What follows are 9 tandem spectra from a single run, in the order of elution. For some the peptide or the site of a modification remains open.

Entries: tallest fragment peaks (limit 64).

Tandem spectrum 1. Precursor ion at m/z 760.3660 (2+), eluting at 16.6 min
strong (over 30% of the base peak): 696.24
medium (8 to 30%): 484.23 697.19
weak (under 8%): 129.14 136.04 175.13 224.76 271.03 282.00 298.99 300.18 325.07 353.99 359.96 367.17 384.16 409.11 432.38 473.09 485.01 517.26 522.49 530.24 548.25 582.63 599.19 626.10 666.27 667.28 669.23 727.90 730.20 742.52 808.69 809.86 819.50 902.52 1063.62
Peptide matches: not identified
Neutral mass: 1518.717 Da

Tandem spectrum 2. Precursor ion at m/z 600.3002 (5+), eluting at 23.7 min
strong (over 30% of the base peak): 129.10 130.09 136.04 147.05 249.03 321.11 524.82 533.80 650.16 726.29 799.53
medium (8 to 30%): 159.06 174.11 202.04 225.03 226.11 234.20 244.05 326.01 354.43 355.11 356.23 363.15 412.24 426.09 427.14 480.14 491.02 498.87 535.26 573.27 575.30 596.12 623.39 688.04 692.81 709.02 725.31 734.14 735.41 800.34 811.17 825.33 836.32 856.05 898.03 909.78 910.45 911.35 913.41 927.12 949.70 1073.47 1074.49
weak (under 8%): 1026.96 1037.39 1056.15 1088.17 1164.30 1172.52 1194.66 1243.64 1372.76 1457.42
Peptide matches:
  NSSYVHGGLDANGKPQEAVYGQAEIHKK | 90%
Chemical formula: C130H201N39O43; Neutral mass: 2996.465 Da
Peaks accounted for:
  147.05 y1
  412.24 y3
  725.31 y6
  363.15 y6^2+
  910.45 y8
  1073.47 y9
  1243.64 y11
  1372.76 y12
  799.53 y14^2+
  202.04 b2
  688.04 b6
  913.41 b18^2+
  825.33 b24^3+
  129.10 y1-H2O
  836.32 y7-NH3
  1164.30 b23-NH3^2+
  174.11 a2
  136.04 imm. Y
  911.35 y8 M+1

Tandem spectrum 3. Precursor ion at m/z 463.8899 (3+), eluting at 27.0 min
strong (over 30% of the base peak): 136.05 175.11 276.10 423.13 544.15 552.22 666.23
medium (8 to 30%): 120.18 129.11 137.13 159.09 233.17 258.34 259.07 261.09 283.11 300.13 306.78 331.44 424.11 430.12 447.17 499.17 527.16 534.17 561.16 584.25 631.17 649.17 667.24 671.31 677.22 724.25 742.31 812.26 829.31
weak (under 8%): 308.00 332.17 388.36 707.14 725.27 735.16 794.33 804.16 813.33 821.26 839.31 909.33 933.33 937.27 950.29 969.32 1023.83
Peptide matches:
  KGNFNYNEFTR | 99%
Chemical formula: C62H88N18O19; Neutral mass: 1388.648 Da
Peaks accounted for:
  175.11 y1
  276.10 y2
  423.13 y3
  552.22 y4
  666.23 y5
  829.31 y6
  631.17 y10^2+
  300.13 b3
  447.17 b4
  561.16 b5
  724.25 b6
  259.07 y2-NH3
  534.17 y4-H2O
  812.26 y6-NH3
  283.11 b3-NH3
  430.12 b4-NH3
  821.26 b7-NH3
  950.29 b8-NH3
  136.05 imm. Y
  424.11 y3 M+1
  667.24 y5 M+1
  725.27 b6 M+1
  813.33 y6-NH3 M+1

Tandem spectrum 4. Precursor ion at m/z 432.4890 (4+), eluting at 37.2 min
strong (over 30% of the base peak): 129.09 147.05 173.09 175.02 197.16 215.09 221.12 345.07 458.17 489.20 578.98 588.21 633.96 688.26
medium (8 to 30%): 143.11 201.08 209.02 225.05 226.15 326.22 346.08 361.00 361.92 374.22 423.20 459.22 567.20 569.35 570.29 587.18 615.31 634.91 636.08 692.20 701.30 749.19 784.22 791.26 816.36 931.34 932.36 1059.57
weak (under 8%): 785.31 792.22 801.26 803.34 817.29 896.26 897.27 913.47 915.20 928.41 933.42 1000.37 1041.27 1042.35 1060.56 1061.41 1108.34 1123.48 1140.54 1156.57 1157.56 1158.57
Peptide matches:
  ELSLQPKDDIVDRAK | 95%
Chemical formula: C74H127N21O26; Neutral mass: 1725.927 Da
Peaks accounted for:
  147.05 y1
  374.22 y3
  489.20 y4
  588.21 y5
  701.30 y6
  816.36 y7
  931.34 y8
  1059.57 y9
  1156.57 y10
  578.98 y10^2+
  129.09 y1-H2O
  201.08 y2-NH3
  913.47 y8-H2O
  225.05 b2-H2O
  215.09 a2
  570.29 b10^2+ or y5-H2O
  817.29 y7 M+1
  1060.56 y9 M+1
  1157.56 y10 M+1

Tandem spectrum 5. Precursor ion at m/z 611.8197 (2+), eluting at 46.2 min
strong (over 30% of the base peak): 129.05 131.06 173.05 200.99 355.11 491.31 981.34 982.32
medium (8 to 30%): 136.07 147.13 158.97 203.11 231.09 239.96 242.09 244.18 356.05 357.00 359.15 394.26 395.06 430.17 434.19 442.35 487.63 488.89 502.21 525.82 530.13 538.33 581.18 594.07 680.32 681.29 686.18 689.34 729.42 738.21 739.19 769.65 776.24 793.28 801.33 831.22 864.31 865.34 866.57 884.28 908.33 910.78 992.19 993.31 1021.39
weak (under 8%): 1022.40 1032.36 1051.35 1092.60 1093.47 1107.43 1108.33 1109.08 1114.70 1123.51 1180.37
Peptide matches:
  LQPPDADELPK | 85%
Chemical formula: C54H87N13O19; Neutral mass: 1221.625 Da
Peaks accounted for:
  147.13 y1
  244.18 y2
  394.26 y7^2+
  884.28 y8
  981.34 y9
  491.31 y9^2+
  242.09 b2
  129.05 y1-H2O
  1092.60 y10-NH3
  982.32 y9 M+1

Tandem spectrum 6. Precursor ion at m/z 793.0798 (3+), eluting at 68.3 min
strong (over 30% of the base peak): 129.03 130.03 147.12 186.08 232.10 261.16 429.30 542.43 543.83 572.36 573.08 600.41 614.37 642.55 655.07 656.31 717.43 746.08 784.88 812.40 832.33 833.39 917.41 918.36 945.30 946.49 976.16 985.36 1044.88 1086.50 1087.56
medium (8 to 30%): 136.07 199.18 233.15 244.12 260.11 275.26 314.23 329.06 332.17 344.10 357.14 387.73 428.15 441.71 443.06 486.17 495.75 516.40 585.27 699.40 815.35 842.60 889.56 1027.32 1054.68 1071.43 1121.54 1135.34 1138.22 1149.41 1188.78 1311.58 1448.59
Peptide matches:
  RVDDPDEGPSAATIVRIVSHSR | 30%
  EGKTVVETVSLSVEM[Oxidation]EPTTVPK picked at isotope +1 | 20%
The fragments do not clearly separate these candidates.
Neutral mass: 2376.218 Da
Peaks accounted for (best match):
  585.27 y5
  428.15 y7^2+
  699.40 y13^2+
  186.08 b3^2+
  443.06 b8^2+
  1311.58 b13
  1121.54 b11-H2O
  129.03 a1
  486.17 y4 or b4

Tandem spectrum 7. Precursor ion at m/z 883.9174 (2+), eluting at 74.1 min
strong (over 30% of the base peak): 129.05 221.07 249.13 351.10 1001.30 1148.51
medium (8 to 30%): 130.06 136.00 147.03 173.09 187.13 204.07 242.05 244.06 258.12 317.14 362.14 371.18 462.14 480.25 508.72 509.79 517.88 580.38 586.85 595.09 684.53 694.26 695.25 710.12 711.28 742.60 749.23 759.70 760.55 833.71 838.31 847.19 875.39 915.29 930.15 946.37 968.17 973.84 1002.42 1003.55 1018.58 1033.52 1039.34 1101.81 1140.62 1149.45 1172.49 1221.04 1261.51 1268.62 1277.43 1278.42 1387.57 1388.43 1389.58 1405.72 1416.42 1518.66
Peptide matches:
  TFLQEFYKDDEFGK | 99%
Chemical formula: C83H115N17O26; Organism: Xenopus laevis; Neutral mass: 1765.820 Da
Peaks accounted for:
  147.03 y1
  204.07 y2
  351.10 y3
  480.25 y4
  595.09 y5
  710.12 y6
  838.31 y7
  1001.30 y8
  1148.51 y9
  1277.43 y10
  1405.72 y11
  1518.66 y12
  759.70 y12^2+
  249.13 b2
  362.14 b3
  1172.49 b9
  586.85 b9^2+
  1416.42 b11
  129.05 y1-H2O
  1387.57 y11-H2O
  749.23 b6-NH3
  1039.34 b8-H2O
  221.07 a2
  462.14 a4 or y4-H2O
  1388.43 y11-NH3 or a11
  136.00 imm. Y
  1002.42 y8 M+1
  1149.45 y9 M+1
  1278.42 y10 M+1

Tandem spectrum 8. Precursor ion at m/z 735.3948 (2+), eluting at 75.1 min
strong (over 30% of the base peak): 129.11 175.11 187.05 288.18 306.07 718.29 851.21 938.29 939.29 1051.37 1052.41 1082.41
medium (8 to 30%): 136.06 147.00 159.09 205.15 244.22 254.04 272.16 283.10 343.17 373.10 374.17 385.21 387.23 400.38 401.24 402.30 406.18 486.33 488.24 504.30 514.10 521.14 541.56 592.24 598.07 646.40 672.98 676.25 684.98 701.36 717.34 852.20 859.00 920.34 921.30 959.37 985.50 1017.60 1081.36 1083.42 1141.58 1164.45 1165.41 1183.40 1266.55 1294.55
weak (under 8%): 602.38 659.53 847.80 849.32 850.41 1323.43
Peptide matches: no confident match
Neutral mass: 1468.775 Da

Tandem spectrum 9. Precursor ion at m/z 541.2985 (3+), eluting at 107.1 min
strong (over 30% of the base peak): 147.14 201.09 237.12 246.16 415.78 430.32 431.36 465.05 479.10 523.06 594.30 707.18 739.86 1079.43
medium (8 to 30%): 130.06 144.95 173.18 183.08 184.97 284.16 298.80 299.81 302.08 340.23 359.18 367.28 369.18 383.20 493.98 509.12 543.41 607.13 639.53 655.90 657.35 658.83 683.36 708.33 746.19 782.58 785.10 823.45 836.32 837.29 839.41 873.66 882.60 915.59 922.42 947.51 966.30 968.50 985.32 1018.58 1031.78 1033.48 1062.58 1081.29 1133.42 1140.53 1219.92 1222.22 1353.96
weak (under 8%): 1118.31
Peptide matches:
  DLVHELEENIALVK | 99%
Chemical formula: C72H120N18O24; Neutral mass: 1620.874 Da
Peaks accounted for:
  147.14 y1
  246.16 y2
  359.18 y3
  430.32 y4
  543.41 y5
  657.35 y6
  915.59 y8
  594.30 b5
  836.32 b7
  1079.43 b9
  130.06 y1-NH3
  201.09 a2

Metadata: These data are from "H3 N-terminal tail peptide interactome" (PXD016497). This one is from Xenopus laevis. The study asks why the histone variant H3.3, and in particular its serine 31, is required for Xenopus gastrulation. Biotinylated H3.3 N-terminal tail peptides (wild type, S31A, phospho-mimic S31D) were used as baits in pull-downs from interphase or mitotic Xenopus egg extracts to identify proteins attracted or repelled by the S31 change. Experimental condition: material: egg extract; extract: biotinylated H3.3 N-terminal tail peptide pull-down, streptavidin beads. Proteins were cut into peptides with trypsin. Spectra were acquired by HCD fragmentation; the instrument was Orbitrap Fusion. MS2 resolution: low (0.5 m/z tolerance).